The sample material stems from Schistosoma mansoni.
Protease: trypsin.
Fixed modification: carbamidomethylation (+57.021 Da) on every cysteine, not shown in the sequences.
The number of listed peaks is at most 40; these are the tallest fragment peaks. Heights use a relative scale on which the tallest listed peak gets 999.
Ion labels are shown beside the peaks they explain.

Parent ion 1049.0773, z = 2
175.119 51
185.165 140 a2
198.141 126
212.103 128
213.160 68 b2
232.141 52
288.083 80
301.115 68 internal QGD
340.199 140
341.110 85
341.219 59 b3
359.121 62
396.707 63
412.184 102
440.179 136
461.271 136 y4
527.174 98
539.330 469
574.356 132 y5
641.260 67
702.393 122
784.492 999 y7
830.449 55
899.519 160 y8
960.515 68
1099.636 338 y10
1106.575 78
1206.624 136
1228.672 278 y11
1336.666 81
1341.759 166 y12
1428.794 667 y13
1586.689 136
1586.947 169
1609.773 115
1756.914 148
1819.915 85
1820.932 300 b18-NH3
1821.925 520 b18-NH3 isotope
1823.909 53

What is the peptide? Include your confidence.
VIQGDGVSLESLDPILNSIK (secure, 99%)

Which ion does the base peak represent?
The ion observed at m/z 784.492 is y7. It represents the last 7 residues (PILNSIK), charge 1+.

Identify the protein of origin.
Nicotinamide phosphoribosyltransferase (G4VE80), residues 337 to 356.